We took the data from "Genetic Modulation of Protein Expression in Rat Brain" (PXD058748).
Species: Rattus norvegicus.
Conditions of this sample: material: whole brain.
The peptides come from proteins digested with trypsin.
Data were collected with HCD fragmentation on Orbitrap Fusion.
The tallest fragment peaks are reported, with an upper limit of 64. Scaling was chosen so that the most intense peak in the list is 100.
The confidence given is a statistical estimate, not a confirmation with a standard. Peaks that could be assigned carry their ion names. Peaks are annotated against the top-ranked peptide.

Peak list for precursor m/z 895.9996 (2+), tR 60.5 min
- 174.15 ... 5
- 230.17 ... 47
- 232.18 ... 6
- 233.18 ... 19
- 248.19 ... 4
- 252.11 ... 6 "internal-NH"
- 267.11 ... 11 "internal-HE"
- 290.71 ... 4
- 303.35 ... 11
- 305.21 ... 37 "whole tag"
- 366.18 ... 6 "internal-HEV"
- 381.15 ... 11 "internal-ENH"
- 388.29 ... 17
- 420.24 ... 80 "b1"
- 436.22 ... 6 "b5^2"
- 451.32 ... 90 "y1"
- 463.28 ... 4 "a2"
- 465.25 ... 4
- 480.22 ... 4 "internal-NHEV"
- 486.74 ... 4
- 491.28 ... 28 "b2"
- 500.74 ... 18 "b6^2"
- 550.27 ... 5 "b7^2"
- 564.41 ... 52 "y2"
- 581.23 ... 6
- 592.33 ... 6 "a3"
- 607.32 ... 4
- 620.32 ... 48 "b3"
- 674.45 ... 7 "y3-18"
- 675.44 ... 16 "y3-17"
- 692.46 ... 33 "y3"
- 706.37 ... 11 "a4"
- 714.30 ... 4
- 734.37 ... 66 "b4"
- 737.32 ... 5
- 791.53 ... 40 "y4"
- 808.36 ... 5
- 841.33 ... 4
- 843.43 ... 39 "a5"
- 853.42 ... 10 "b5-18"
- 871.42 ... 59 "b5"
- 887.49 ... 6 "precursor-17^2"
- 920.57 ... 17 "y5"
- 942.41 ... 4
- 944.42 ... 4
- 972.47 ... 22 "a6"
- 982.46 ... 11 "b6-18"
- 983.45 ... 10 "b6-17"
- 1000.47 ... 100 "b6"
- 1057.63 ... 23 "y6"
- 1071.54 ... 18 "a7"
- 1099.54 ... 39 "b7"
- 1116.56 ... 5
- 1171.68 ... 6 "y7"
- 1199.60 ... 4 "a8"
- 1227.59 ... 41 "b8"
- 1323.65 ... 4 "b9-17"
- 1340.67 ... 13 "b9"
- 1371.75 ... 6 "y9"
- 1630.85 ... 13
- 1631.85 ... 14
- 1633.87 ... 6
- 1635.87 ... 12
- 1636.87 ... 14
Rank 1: [TMTpro]-DAENHEVQLK[TMTpro]
Match probability: 0.99
Modifications: a TMTpro tag on the N-terminus and a TMTpro tag on K10 | Elemental formula: C65[13C]14H129N17[15N]4O25 | Theoretical neutral mass: 1789.9820 Da | Mass error: +1.5 ppm | Explained intensity: 82% | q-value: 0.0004 | Protein's organism: Rattus norvegicus